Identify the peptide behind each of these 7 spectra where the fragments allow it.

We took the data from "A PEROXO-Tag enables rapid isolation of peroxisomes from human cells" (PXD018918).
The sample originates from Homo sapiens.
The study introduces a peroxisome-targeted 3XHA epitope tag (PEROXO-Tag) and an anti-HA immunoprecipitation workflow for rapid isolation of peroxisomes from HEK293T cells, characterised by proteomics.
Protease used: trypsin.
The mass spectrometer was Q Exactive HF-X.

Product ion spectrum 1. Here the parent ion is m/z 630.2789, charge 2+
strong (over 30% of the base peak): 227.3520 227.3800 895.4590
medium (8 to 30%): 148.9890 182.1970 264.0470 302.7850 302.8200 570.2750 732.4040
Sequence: NC(+45.99)TYTQVQTR
Chance of being right: 0.90
Ion assignments: 895.4590 (y7), 732.4040 (y6), 264.0470 (b2)

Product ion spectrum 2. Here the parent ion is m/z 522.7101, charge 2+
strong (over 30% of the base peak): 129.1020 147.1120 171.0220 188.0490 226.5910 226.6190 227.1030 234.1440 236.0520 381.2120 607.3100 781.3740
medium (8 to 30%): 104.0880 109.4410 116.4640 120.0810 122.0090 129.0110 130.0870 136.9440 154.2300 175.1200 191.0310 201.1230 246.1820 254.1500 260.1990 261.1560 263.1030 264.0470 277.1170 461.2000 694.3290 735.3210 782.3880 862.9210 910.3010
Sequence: NC(+45.99)SSPEFSK
Chance of being right: 0.99
Protein: Copine-1 (CPNE1, Q99829)
Organism: Homo sapiens
Ion assignments: 607.3100 (y5), 147.1120 (y1), 129.1020 (y1-H2O), 236.0520 (a2), 781.3740 (y7), 381.2120 (y3), 234.1440 (y2), 694.3290 (y6), 264.0470 (b2), 130.0870 (y1-NH3), 120.0810 (Imm-F), 461.2000 (int(SPEF))

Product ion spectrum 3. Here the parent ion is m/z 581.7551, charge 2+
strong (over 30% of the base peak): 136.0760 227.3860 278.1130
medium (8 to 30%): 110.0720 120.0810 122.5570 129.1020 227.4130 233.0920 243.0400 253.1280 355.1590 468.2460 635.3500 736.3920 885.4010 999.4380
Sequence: YNC(+45.99)TGLNFGK
Chance of being right: 0.90
Protein: Thioredoxin-related transmembrane protein 2 (TMX2, Q9Y320)
Organism: Homo sapiens
Ion assignments: 136.0760 (Imm-Y), 278.1130 (b2), 635.3500 (y6), 885.4010 (y8), 736.3920 (y7), 999.4380 (y9), 120.0810 (Imm-F), 129.1020 (y1-H2O)

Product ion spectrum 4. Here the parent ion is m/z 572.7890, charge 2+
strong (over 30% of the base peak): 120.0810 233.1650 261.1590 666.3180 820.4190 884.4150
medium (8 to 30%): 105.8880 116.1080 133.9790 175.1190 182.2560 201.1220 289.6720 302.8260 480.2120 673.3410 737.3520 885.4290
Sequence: FLFASVM(+15.99)ADK
Chance of being right: 0.90
Protein: Sortilin (SORT1, Q99523)
Organism: Homo sapiens
Ion assignments: 120.0810 (Imm-F), 233.1650 (a2), 884.4150 (y8), 261.1590 (b2), 820.4190 (y8-CH4SO), 666.3180 (y6), 737.3520 (y7), 480.2120 (y4)

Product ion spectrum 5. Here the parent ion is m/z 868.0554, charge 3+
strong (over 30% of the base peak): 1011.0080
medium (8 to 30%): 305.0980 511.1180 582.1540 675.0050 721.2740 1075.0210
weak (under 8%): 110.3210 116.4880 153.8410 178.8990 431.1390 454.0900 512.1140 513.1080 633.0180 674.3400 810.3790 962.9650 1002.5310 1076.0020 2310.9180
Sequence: (+42.01)-MMC(+45.99)GAPSATQPATAETQHIADQVR
Chance of being right: 0.60
Ion assignments: 1011.0080 (y19^2), 511.1180 (b4), 582.1540 (b5), 305.0980 (b2), 1075.0210 (y21^2), 2310.9180 (b22-H2O), 454.0900 (b3)

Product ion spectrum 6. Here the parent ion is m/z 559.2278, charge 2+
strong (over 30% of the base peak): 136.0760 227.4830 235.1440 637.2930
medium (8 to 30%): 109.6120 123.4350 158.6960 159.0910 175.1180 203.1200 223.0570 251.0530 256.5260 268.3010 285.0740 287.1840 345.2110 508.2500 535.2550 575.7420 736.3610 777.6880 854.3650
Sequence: C(+45.99)TMVEAFDR
Chance of being right: 0.99
Protein: General transcription factor 3C polypeptide 1 (GTF3C1, Q12789)
Organism: Homo sapiens
Ion assignments: 637.2930 (y5), 736.3610 (y6), 223.0570 (a2), 175.1180 (y1), 251.0530 (b2), 508.2500 (y4)

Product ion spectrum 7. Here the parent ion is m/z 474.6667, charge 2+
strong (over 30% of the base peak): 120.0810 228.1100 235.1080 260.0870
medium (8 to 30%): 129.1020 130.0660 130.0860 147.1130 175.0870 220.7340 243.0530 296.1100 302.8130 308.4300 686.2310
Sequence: DFSGDMC(+45.99)K
Chance of being right: 0.90
Protein: Nucleolar transcription factor 1 (UBTF, P17480)
Organism: Homo sapiens
Ion assignments: 235.1080 (a2), 120.0810 (Imm-F), 260.0870 (int(SGD)), 296.1100 (y2), 147.1130 (y1), 129.1020 (y1-H2O), 686.2310 (y6), 130.0860 (y1-NH3)